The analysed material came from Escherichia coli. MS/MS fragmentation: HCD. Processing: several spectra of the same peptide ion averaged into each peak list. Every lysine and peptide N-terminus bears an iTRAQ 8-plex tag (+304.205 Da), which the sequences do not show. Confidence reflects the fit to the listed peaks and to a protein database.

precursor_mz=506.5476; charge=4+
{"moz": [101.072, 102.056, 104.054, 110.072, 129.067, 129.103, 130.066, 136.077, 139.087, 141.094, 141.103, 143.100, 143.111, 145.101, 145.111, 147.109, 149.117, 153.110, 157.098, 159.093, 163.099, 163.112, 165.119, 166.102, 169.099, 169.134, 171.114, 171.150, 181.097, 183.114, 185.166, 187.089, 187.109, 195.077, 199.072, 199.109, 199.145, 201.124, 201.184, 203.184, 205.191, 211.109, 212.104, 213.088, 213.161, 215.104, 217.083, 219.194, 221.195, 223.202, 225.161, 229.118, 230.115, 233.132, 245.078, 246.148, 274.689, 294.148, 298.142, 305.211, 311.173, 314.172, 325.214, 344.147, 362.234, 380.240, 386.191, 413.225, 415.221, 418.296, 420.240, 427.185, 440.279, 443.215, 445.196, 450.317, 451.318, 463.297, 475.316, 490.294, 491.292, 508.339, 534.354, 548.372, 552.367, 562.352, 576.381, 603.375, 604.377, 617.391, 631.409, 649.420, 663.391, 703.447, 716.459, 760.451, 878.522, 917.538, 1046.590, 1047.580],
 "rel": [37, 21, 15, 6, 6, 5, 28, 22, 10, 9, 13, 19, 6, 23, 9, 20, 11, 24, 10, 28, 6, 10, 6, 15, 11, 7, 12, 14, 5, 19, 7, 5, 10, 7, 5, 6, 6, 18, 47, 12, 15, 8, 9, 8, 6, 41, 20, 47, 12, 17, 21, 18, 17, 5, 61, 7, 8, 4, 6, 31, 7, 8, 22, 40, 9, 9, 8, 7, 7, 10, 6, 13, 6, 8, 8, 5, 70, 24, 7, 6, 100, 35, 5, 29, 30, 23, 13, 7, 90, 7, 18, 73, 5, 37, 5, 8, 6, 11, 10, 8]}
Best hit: WLVVDEVTQPTK
Reliability: 0.99
PTMs: only the fixed ones; Molecular formula: C79[13C]14H151N21[15N]2O26; Share of listed intensity explained: 42%; Bonds covered: 9 of 11; Species: Escherichia coli; Order not fixed by the main ion series: V4-D5, T8-Q9
Fragment matches:
y1	451.318
y2	552.367
y3	649.420
y3++	325.214
y5	878.522
b1	491.292
b2	604.377
b3	703.447
b5	917.538
b6	1046.590
y2-H2O	534.354
y3-H2O	631.409
y4-NH3	760.451
y4-H2O++	380.240
a1	463.297
a2	576.381
internal VVD	314.172
internal VDE	344.147
internal VVDE	443.215
internal DEVT	445.196
Imm-Q	101.072
Imm-E	102.056
Imm-W	159.093
tag ion	305.211
b6 isotope	1047.580